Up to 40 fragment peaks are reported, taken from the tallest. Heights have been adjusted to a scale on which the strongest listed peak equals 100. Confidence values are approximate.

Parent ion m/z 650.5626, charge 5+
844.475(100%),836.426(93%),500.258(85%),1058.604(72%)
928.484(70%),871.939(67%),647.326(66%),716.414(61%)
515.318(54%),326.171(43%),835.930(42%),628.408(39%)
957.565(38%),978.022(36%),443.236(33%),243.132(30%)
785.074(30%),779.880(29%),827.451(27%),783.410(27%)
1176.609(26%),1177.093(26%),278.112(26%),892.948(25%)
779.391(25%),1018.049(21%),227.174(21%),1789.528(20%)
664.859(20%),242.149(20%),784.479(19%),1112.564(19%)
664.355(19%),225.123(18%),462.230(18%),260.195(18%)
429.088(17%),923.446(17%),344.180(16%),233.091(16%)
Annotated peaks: 260.195 -> y2, 515.318 -> y5, 628.408 -> y6, 784.479 -> y8, 227.174 -> b2, 1018.049 -> b17^2, 1176.609 -> b20^2, 844.475 -> b14-H2O^2
Sequence: ILLANRNEVFHREIISEMGELGVLGPTIK [0.90]
Elemental formula: C145H242N40O42S | Theoretical neutral mass: 3247.7751 Da | Precursor error: +0.5 ppm | Bonds covered: 7 of 28 | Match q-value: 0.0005 | Source protein: Glutaryl-CoA dehydrogenase, mitochondrial (GCDH, Q92947) | Protein positions: 83-111 | Taxon: Homo sapiens

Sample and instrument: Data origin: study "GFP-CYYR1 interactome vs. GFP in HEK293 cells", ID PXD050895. Species sampled: Homo sapiens. Sample details: strain: HEK293; material: cell lysate; extract: GFP-Trap affinity pull-down. Digestion protease: trypsin. Mass spectrometer: Q Exactive HF-X. Fragmentation method: HCD.